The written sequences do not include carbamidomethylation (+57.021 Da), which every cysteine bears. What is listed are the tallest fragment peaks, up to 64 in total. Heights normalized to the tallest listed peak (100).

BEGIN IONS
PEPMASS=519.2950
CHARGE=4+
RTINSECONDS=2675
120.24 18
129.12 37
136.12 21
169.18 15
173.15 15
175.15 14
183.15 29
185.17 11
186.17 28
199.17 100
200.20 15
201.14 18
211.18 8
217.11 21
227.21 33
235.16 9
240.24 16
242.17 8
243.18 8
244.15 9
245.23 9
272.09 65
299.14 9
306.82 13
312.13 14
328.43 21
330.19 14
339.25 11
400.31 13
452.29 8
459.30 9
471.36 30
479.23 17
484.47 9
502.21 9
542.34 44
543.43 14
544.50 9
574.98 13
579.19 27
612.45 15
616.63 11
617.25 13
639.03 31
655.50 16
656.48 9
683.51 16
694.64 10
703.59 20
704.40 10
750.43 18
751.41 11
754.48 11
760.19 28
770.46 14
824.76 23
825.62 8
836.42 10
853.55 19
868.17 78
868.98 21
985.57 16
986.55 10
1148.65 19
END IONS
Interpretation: IIISELEKYSQDLAAKPR (near certain, 99%)
Theoretical neutral mass: 2073.1470 Da; Bonds covered: 15 of 17; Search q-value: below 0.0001; Protein: GTPase Obg (obg, Q8X9K7); Position in protein: 261-278; Species: Escherichia coli; Neutral mass: 2073.151 Da
Fragment matches:
136.12 → immonium Y
175.15 → y1
199.17 → a2
227.21 → b2
272.09 → y2
328.43 → y6^2+
400.31 → y3
471.36 → y4
542.34 → y5
543.43 → y5 iso1
574.98 → y10^2+
639.03 → y11^2+
655.50 → y6
703.59 → y12^2+
760.19 → y13^2+
770.46 → y7
824.76 → y14^2+
868.17 → y15^2+
985.57 → y9
986.55 → y9 iso1
1148.65 → y10

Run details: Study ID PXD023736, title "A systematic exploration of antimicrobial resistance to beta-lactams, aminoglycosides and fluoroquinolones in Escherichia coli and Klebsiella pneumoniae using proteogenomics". Sample species: Escherichia coli. Sample conditions: material: cell pellet; medium: Mueller-Hinton II broth; time: overnight culture. Digestion of the proteins employed trypsin. These are HCD spectra acquired on Orbitrap Fusion Lumos. Fragment tolerance: 0.5 m/z.